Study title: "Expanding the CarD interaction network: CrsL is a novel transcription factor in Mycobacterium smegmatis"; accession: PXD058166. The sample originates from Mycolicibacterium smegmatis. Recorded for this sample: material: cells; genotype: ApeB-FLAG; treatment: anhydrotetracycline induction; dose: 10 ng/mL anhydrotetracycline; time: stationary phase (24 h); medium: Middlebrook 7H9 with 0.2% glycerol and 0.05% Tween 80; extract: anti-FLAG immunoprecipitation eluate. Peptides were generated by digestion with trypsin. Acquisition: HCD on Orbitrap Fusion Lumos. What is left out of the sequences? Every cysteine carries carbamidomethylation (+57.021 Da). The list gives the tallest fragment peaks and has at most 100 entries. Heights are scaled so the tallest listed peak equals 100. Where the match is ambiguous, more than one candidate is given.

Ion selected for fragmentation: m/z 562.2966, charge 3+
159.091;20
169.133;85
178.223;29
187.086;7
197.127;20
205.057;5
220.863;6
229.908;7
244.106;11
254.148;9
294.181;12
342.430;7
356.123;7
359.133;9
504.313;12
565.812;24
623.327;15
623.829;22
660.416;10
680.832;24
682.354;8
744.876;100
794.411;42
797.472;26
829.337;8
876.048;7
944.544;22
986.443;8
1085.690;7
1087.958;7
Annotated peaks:
imm W	159.091
a2	169.133
b2	197.127
int(GW)	244.106
b3	254.148
y2	294.181
int(GWD)	359.133
y4	504.313
y8++	565.812
y9++	623.327
y9++ M+1	623.829
y5	660.416
y11++	744.876
y12++	794.411
y6	797.472
y7	944.544
Call: PVGWDWFHRPLFK (99%)
Mods: none | Precursor error: +0.3 ppm | Explained intensity: 76% | Observed mass: 1683.868 Da | Order taken from the database: P10-L11, F12-K13